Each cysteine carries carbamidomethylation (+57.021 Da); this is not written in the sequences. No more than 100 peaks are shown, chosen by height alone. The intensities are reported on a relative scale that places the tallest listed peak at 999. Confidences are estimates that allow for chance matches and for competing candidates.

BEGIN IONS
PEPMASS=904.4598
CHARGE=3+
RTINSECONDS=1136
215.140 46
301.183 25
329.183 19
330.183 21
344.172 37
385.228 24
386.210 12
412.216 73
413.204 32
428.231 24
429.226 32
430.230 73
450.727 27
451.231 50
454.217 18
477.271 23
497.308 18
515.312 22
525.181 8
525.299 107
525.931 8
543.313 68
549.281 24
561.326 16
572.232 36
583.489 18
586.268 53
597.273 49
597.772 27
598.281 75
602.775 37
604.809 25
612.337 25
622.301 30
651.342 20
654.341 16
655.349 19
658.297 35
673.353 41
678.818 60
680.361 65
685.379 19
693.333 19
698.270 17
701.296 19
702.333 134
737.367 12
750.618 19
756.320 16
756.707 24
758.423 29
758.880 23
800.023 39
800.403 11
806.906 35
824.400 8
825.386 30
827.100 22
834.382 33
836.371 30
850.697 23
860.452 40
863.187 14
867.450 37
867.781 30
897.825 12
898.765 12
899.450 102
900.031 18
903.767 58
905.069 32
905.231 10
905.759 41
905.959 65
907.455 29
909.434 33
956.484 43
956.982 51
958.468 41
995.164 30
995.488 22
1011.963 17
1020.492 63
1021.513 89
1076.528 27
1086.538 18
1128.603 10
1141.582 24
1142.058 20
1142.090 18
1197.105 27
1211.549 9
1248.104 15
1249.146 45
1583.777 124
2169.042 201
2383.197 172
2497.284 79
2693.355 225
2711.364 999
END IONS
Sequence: NTLTLEQTNLNLNNDIGYHPLDAK, 0.90
Modifications: none
Calculated monoisotopic mass: 2710.3562 Da
Backbone bonds with an ion: 11 of 23
From protein: Protein MON2 (MON2, P48563)
Location: 704-727
Measured neutral mass: 2710.358 Da
Order taken from the database: N1-L3, T8-L10, N11-L12, D15-I16, G17-Y18, P20-K24
Labelled peaks:
  301.18 a3
  329.18 b3
  412.22 b4-18
  413.20 b4-17
  428.23 y4-18
  429.23 y4-17
  430.23 b4
  450.73 y8^2
  515.31 a5
  525.30 b5-18
  543.31 b5
  654.34 b6-18
  655.35 b6-17
  678.82 y12^2
  680.36 y6
  800.40 b7
  898.77 parent-17^3
  956.48 y17^2
  956.98 y17^2 13C
  1011.96 y18-17^2
  1020.49 y18^2
  1076.53 b19-17^2
  1128.60 b10
  1141.58 y20^2
  1142.09 y20^2 13C
  1583.78 b14
  2169.04 b19
  2383.20 y21
  2711.36 parent

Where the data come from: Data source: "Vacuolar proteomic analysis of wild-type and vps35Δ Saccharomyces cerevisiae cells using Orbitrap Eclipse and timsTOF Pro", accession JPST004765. Taxonomy: Saccharomyces cerevisiae. Experimental condition: strain: BY4741; material: isolated vacuoles; genotype: vps35 deletion; time: stationary phase. For digestion, trypsin was used.